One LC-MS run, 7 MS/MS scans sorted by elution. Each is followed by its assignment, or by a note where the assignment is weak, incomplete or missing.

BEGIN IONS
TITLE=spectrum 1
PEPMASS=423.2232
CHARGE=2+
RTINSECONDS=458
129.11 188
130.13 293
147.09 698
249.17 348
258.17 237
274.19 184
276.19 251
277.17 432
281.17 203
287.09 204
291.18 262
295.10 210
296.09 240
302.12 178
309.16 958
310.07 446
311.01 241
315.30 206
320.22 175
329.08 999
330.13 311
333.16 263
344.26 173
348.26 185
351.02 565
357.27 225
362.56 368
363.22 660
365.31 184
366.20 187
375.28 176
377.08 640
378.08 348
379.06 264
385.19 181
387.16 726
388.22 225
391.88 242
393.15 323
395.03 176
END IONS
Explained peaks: 147.09 [y1 +K]; 276.19 [y2 +E]; 129.11 [y1-H2O]; 296.09 [b3-H2O]
Candidate: EIAQQEK
ID confidence: fairly confident, 90%
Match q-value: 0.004

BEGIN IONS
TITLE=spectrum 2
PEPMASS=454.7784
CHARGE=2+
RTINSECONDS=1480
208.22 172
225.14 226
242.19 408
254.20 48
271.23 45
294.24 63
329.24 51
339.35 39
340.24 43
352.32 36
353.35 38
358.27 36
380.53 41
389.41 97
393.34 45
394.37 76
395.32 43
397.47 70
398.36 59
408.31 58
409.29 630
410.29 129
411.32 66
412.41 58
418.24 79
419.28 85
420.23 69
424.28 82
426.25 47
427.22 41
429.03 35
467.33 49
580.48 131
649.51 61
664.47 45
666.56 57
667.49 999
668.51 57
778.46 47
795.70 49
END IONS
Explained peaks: no ion series assigned
Candidate: no reliable match

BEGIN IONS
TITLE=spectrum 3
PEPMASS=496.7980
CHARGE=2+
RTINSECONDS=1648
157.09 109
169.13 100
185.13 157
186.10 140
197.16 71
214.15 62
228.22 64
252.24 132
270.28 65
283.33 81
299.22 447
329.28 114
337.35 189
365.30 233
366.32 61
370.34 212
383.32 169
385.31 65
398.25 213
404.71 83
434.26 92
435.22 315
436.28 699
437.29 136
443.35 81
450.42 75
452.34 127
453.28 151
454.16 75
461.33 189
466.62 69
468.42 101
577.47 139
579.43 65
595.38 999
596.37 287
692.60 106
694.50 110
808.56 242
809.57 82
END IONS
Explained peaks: 385.31 [y3 +HTK]; 595.38 [y5 +PL]; 694.50 [y6 +V]; 808.56 [y7 +N]; 404.71 [y7++]; 461.33 [y8++ +L]; 185.13 [b2 +AL]; 299.22 [b3 +N]; 398.25 [b4 +V]; 157.09 [a2]; 596.37 [y5 13C]; 809.57 [y7 13C]
Candidate: ALNVPLHTK
ID confidence: confident, 99%
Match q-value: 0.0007

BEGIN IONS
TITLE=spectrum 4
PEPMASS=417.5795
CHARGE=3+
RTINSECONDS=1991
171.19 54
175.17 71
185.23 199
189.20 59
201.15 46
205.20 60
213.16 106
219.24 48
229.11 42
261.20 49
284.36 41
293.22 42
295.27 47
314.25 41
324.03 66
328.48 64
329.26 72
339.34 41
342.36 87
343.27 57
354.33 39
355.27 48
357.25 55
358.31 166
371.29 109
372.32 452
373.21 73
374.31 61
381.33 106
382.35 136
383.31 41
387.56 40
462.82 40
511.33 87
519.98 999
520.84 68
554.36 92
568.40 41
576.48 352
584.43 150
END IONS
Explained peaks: 261.20 [y2 +NK]; 584.43 [y5 +VSH]; 462.82 [y8++ +NLI]; 519.98 [y9++ +N]; 576.48 [y10++ +L]; 213.16 [b2 +VL]; 554.36 [b5 +NNL]; 381.33 [y3-NH3]; 185.23 [a2]
Candidate: VLNNLIVSHNK
ID confidence: confident, 98%
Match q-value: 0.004

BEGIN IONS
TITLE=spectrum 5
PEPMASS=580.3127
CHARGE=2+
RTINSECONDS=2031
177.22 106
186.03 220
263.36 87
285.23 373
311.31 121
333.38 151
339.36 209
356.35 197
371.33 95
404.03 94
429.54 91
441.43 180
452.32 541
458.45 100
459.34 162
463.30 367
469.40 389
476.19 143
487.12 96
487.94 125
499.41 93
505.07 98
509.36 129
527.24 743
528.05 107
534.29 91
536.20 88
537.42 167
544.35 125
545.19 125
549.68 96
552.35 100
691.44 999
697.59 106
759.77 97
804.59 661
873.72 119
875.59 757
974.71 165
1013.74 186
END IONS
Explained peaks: 463.30 [y4]; 691.44 [y6 +ID]; 804.59 [y7 +L]; 875.59 [y8 +A]; 974.71 [y9 +V]; 487.94 [y9++]; 545.19 [y10++ +N]; 285.23 [b3 +ANV]; 356.35 [b4 +A]; 469.40 [b5 +L]; 697.59 [b7 +ID]; 1013.74 [b10 +C[+57.0215]GV]; 339.36 [b4-NH3]; 452.32 [b5-NH3]; 441.43 [a5]
Candidate: ANVALIDC[+57.0215]GVK
ID confidence: confident, 99%
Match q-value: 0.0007

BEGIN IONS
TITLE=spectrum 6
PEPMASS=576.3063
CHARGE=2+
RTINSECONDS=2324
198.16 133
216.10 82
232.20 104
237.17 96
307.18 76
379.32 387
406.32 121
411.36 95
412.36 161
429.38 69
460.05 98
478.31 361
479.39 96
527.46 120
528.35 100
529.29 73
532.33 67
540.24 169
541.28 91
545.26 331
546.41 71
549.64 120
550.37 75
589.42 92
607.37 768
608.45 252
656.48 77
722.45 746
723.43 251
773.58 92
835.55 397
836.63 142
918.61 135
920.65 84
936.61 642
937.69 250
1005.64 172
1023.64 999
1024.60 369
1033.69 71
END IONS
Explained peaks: 232.20 [y2 +GR]; 379.32 [y3 +F]; 478.31 [y4 +V]; 607.37 [y5 +E]; 722.45 [y6 +D]; 835.55 [y7 +L]; 936.61 [y8 +T]; 1023.64 [y9 +S]; 216.10 [b2 +KS]; 545.26 [b5 +TLD]; 773.58 [b7 +EV]; 920.65 [b8 +F]; 589.42 [y5-H2O]; 918.61 [y8-H2O]; 1005.64 [y9-H2O]; 198.16 [b2-H2O]; 412.36 [b4-H2O]; 527.46 [b5-H2O]; 656.48 [b6-H2O]; 479.39 [y4 13C]; 546.41 [b5 13C]; 608.45 [y5 13C]; 723.43 [y6 13C]; 836.63 [y7 13C]; 937.69 [y8 13C]; 1024.60 [y9 13C]
Candidate: KSTLDEVFGR
ID confidence: confident, 99%
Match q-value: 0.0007

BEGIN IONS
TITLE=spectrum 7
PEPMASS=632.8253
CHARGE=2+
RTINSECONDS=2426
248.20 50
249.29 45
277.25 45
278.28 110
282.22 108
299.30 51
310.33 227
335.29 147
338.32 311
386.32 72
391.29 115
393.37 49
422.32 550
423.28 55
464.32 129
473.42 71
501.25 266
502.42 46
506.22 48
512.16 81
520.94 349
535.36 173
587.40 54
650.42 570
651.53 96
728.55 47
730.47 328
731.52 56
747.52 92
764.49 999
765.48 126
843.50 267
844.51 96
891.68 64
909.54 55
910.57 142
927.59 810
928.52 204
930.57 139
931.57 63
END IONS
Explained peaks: 248.20 [y2 +TK]; 335.29 [y3 +S]; 422.32 [y4 +S]; 535.36 [y5 +I]; 650.42 [y6 +D]; 764.49 [y7 +N]; 927.59 [y8 +Y]; 464.32 [y8++]; 520.94 [y9++ +I]; 338.32 [b3 +[-17.0265]-QLI]; 501.25 [b4 +Y]; 730.47 [b6 +ND]; 843.50 [b7 +I]; 930.57 [b8 +S]; 747.52 [y7-NH3]; 909.54 [y8-H2O]; 910.57 [y8-NH3]; 310.33 [a3]; 473.42 [a4]; 587.40 [a5]; 423.28 [y4 13C]; 502.42 [b4 13C]; 651.53 [y6 13C]; 731.52 [b6 13C]; 765.48 [y7 13C]; 844.51 [b7 13C]; 928.52 [y8 13C]; 931.57 [b8 13C]
Candidate: [-17.0265]-QLIYNDISSTK
ID confidence: confident, 99%
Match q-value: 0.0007

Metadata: The sample was prepared from Saccharomyces cerevisiae. The study screens for substrates of the yeast ubiquitin ligase Hrt3 (F-box subunit of the SCF complex) by combining SILAC quantitative proteomics with Hrt3 overexpression and knockout. Light- and heavy-labelled cultures are mixed, and ubiquitin conjugates or total lysates are separated by SDS-PAGE into gel slices for LC-MS/MS. Conditions of this sample: material: cells; medium: synthetic complete medium (SILAC light/heavy); time: early logarithmic phase. Digestion of the proteins employed trypsin. Fragmentation: CID; instrument: LTQ Orbitrap Velos. Fragments were measured at unit resolution, so match them within 0.5 m/z.